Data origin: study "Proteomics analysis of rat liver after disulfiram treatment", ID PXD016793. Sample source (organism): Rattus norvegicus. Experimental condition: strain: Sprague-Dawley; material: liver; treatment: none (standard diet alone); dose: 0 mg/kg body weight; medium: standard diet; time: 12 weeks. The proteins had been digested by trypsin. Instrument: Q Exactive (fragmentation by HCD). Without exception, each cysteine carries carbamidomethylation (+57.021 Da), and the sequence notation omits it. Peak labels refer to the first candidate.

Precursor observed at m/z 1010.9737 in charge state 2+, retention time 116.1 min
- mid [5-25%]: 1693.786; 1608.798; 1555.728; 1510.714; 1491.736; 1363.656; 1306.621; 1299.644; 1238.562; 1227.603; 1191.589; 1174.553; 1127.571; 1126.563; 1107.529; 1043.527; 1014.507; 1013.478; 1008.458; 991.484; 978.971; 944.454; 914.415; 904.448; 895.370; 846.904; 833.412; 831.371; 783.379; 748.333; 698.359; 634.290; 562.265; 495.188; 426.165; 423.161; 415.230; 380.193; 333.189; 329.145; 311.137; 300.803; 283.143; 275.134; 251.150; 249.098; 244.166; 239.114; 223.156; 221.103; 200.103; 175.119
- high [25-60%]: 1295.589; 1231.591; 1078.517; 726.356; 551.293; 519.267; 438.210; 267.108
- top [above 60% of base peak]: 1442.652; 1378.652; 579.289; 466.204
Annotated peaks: 175.119 = y(1)+ +R, 333.189 = y(3)+ +SA, 519.267 = y(4)+ +W, 634.290 = y(5)+ +D, 748.333 = y(6)+ +N, 895.370 = y(7)+ +M(ox), 1008.458 = y(8)+ +L, 1107.529 = y(9)+ +V, 1238.562 = y(10)+ +M, 1295.589 = y(11)+ +G, 1442.652 = y(12)+ +F, 1555.728 = y(13)+ +I, 846.904 = y(14)++ +H, 200.103 = b(2)+ +AQ, 329.145 = b(3)+ +E, 466.204 = b(4)+ +H, 579.289 = b(5)+ +I, 726.356 = b(6)+ +F, 783.379 = b(7)+ +G, 914.415 = b(8)+ +M, 1013.478 = b(9)+ +V, 1126.563 = b(10)+ +L, 831.371 = y(7)-CH4SO+, 944.454 = y(8)-CH4SO+, 1043.527 = y(9)-CH4SO+, 1231.591 = y(11)-CH4SO+, 1378.652 = y(12)-CH4SO+, 1491.736 = y(13)-CH4SO+, 311.137 = b(3)-H2O+, 562.265 = b(5)-NH3+, 438.210 = a(4)+, 551.293 = a(5)+, 698.359 = a(6)+, 978.971 = precursor-CH4SO++, 223.156 = internal HI-CO, 239.114 = internal EH-CO, 249.098 = internal EH-H2O, 251.150 = internal HI, 267.108 = internal EH, 380.193 = internal EHI, 1127.571 = b(10)+ M+1
Proposed peptide: AQEHIFGMVLM(ox)NDWSAR (prob. 0.99)
PTMs: oxidation on M11; Formula: C88H133N25O26S2; Calculated monoisotopic mass: 2019.9295 Da; Share of listed intensity explained: 81%; Taxon: Rattus norvegicus
Probable second peptide in the scan: YFDSFGDLSSASAIM(ox)GNPK (2+), giving 244.166 = y(2)+, 415.230 = y(4)+, 426.165 = b(3)+, 833.412 = y(8)+, 904.448 = y(9)+, 991.484 = y(10)+, 1078.517 = y(11)+, 1306.621 = y(13)+, 1363.656 = y(14)+, 1510.714 = y(15)+